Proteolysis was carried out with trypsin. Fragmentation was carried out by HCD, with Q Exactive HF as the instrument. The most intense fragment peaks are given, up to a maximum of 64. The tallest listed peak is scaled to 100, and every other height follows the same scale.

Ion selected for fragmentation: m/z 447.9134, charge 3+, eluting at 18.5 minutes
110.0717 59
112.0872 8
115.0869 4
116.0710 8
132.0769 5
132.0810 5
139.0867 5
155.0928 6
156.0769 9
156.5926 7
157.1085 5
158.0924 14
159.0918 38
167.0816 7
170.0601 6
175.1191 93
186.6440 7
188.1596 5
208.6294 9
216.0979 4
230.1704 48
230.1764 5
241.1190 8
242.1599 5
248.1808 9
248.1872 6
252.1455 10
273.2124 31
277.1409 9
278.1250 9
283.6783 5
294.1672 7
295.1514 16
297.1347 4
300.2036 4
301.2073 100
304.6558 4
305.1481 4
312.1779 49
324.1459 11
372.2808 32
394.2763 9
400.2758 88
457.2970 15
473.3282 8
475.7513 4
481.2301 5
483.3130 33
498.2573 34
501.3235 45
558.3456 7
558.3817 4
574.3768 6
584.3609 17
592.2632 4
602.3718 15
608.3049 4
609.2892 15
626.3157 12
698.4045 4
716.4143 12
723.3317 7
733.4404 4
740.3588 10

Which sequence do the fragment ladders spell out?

From precursor m/z 447.9134 and charge 3+, the neutral mass comes to 1340.718 Da.

In the y series, reading runs from the C-terminus and begins at water plus a proton (19.018):
y1 175.1191: +156.1013 = R
y2 312.1779: +137.0588 = H
y3 498.2573: +186.0794 = W
y4 626.3157: +128.0584 = Q
y5 740.3588: +114.0431 = N
MH+ exceeds the last y ion by 601.37, corresponding to a stretch of undetermined residues

Stepping through the b ions from the N-terminus, beginning from a proton (1.007):
b1 301.2073: +300.2000 = A with the terminal +229.16
b2 400.2758: +99.0685 = V
b3 501.3235: +101.0477 = T
b4 602.3718: +101.0483 = T
b5 716.4143: +114.0425 = N

The peptide in the match is (tmt)-AVTTNQWHR, at 1340.715 Da by calculation.

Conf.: 0.99
Matched peaks:
* 301.2073 = b1
* 175.1191 = y1
* 400.2758 = b2
* 110.0717 = Imm-H
* 312.1779 = y2
* 230.1704 = intact tag
* 501.3235 = b3
* 159.0918 = Imm-W
* 498.2573 = y3
* 483.3130 = b3-H2O
* 372.2808 = a2
* 273.2124 = a1
* 584.3609 = b4-H2O
* 295.1514 = y2-NH3
* 609.2892 = y4-NH3
* 602.3718 = b4
* 158.0924 = y1-NH3
* 716.4143 = b5
* 626.3157 = y4
* 324.1459 = int WH
* 740.3588 = y5
* 241.1190 = y3-NH3++
* 112.0872 = Imm-R-NH3
* 473.3282 = a3
* 294.1672 = y2-H2O
* 723.3317 = y5-NH3
* 156.5926 = y2++
* 574.3768 = a4
* 157.1085 = y1-H2O
* 481.2301 = y3-NH3
* 608.3049 = y4-H2O
* 216.0979 = int TN
* 698.4045 = b5-H2O
* 305.1481 = y4-NH3++